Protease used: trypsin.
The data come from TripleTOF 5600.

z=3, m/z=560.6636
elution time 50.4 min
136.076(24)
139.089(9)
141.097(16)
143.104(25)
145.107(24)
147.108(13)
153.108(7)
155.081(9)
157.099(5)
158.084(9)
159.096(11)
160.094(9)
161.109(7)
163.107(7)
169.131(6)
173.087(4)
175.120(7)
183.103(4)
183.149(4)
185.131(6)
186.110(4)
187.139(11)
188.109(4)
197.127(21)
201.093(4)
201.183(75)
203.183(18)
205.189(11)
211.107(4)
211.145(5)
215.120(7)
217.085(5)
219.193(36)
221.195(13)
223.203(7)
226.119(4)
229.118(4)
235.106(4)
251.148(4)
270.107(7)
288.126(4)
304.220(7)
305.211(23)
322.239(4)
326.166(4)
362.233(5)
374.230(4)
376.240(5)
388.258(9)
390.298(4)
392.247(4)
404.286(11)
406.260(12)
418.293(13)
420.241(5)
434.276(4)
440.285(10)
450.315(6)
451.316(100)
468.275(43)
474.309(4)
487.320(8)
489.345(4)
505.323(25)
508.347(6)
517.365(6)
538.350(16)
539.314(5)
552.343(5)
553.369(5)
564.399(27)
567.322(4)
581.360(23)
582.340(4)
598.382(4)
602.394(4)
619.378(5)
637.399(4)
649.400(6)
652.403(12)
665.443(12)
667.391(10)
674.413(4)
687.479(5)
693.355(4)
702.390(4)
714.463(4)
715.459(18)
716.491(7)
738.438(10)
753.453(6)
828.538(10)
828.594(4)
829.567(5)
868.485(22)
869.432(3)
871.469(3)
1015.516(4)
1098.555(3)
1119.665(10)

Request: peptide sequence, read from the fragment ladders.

In neutral form, the 3+ precursor at m/z 560.6636 has a mass of 1678.969 Da.

y series, C-terminal residue first, counted from water plus a proton (19.018):
y1 451.316: +432.298 = K(+304.21)
y2 564.399: +113.083 = L/I
y3 665.443: +101.044 = T
Remaining mass between the last y ion and MH+: 1014.53 = a gap of unknown composition

b series, N-terminal end first, starting from the mass of a proton (1.007):
b1 468.275: +467.268 = Y with the terminal +304.21
b2 581.360: +113.085 = L/I
b3 652.403: +71.043 = A
b4 753.453: +101.050 = T
b5 868.485: +115.032 = D

Joining the ladders at b 868.485 and y 665.443: 147.06 = F

This spectrum was matched to [iTRAQ8plex]-YIATDFTLK[iTRAQ8plex], which has a computed mass of 1678.976 Da. Caveat: nothing in these steps tells L from I.

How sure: 0.99
Explained peaks:
- y1, 451.316
- b1, 468.275
- y2, 564.399
- immonium Y, 136.076
- b2, 581.360
- tag ion, 305.211
- b5, 868.485
- y3, 665.443
- b3, 652.403
- a1, 440.285
- b4, 753.453
- a2, 553.369